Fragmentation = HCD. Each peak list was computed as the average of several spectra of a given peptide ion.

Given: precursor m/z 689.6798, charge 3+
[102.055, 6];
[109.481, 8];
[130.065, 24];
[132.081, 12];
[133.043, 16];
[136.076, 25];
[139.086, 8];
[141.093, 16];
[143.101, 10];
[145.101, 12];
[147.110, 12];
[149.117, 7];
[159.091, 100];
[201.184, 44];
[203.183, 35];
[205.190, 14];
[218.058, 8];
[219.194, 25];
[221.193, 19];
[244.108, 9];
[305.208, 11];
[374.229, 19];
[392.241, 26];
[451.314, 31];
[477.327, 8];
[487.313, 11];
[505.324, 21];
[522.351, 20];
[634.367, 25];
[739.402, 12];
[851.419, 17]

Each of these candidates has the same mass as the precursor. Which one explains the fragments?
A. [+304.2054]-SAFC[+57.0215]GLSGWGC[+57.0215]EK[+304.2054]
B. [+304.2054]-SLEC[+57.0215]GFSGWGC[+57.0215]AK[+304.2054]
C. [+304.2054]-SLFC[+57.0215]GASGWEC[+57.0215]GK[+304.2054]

B, that is, [+304.2054]-SLEC[+57.0215]GFSGWGC[+57.0215]AK[+304.2054].

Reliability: high
What each peak is: 102.06 [E immonium], 133.04 [C(cam) immonium], 159.09 [W immonium], 218.06 [int(C[+57.0215]G)], 244.11 [int(GW)], 305.21 [whole tag], 392.24 [b1], 451.31 [y1], 477.33 [a2], 487.31 [b2-H2O], 505.32 [b2], 522.35 [y2], 634.37 [b3], 739.40 [y4], 851.42 [b5]